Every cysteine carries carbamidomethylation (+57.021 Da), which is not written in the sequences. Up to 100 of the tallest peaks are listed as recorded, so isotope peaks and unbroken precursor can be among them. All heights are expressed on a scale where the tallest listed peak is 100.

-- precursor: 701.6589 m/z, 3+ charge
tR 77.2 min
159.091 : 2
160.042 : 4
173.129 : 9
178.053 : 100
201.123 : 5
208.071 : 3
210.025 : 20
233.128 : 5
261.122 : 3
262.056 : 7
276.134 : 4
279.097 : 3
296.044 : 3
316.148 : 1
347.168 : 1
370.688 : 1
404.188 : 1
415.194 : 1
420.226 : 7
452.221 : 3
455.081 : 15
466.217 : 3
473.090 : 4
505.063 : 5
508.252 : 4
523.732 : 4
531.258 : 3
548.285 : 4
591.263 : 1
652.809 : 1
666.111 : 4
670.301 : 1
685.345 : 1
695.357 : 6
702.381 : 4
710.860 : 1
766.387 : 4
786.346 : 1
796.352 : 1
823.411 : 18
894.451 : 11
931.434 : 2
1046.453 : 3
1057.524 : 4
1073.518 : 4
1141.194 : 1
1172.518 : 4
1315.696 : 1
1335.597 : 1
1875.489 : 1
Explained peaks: 420.226 [y3], 548.285 [y4], 695.357 [y5], 766.387 [y6], 823.411 [y7], 894.451 [y8], 1057.524 [y9], 1172.518 [y10], 1335.597 [y11], 508.252 [b4], 931.434 [b7], 466.217 [b7^2], 1046.453 [b8], 523.732 [b8^2], 531.258 [y4-NH3], 276.134 [internal-GAF], 347.168 [internal-AFQ]
Possible peptides: {"[+26.0157]-SHKEPYYDYAGAFQCLK": "70%", "other": "30%"}
Observed mass: 2101.955 Da

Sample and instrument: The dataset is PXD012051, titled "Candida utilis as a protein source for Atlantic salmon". The sample originates from Salmo salar. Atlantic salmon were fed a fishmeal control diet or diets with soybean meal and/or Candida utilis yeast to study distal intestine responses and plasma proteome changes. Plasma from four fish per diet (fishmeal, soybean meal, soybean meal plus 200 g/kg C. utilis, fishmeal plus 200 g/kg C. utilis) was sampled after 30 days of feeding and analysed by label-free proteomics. Conditions of this sample: material: blood plasma. Cleavage enzyme: trypsin. These spectra were measured on Q Exactive.